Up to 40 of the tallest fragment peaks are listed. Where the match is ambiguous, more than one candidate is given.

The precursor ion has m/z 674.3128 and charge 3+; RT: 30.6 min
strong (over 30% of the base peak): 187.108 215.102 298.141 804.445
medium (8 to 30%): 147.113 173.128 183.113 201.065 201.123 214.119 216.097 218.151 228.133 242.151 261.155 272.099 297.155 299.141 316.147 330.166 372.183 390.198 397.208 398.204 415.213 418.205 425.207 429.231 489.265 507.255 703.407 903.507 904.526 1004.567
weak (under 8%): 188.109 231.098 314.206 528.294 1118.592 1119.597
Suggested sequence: DVTVLQNTDGNNNEAW(diox)AK
ID confidence: toss-up, 40%
Other contenders: anything else [toss-up, 60%]
Fragment annotation: 147.113 = y_1, 218.151 = y_2, 507.255 = y_4, 215.102 = b_2, 316.147 = b_3, 415.213 = b_4, 528.294 = b_5, 201.123 = y_2-NH3, 418.205 = y_3-H2O, 298.141 = b_3-H2O, 397.208 = b_4-H2O, 187.108 = a_2, 216.097 = NT internal, 242.151 = LQ internal, 314.206 = TVL internal

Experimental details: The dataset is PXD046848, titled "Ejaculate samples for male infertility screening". The sample originates from Homo sapiens. The sample: material: whole ejaculate; clinical group: healthy normozoospermic fertile. Digestion enzyme: trypsin. Acquisition was done on Q Exactive HF.